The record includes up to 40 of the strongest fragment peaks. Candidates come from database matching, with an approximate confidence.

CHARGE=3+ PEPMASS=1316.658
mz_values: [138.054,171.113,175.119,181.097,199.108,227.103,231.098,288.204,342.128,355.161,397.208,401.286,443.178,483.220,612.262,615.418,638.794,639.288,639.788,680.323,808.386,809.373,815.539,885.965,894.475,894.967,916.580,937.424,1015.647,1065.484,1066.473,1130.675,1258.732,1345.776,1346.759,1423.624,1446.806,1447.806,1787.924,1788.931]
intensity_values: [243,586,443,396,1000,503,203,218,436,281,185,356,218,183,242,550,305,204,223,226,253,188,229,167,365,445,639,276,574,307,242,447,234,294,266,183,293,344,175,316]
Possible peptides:
  VPEPEQQEQQTEVLEPTPTPEDTSQDVTTVTLLLR, 0.99
Elemental formula: C169H275N43O65
Theoretical neutral mass: 3946.9535 Da
Matched intensity: 84%
Cleavages seen: 17 of 34
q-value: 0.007
Protein match: Smoothelin (Smtn, Q921U8)
Observed mass: 3946.952 Da
Stretches of unproven order: V1-Q6, Q10-E12, V13-T19, P20-D22, T29-V30, T31-L32
Fragment matches: 171.113: PT-CO internal, 175.119: y1, 181.097: PT-H2O internal, 199.108: PT internal, 227.103: PE internal, 231.098: TE internal, 288.204: y2, 342.128: PED internal, 355.161: PEQ internal, 397.208: PTPT internal, 401.286: y3, 443.178: TPED internal, 483.220: PEQQ internal, 612.262: PEQQE internal, 615.418: y5, 680.323: b6, 808.386: b7, 815.539: y7, 885.965: y16-NH3++, 894.475: y16++, 916.580: y8, 937.424: b8, 1015.647: y9, 1065.484: b9, 1130.675: y10, 1258.732: y11, 1345.776: y12, 1423.624: b12, 1446.806: y13, 1447.806: y13 M+1, 1787.924: y16, 1788.931: y16 M+1

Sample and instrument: The analysed material came from Mus musculus. Sample details: material: stomach. Digestion protease: trypsin. Acquisition instrument: LTQ Orbitrap Velos.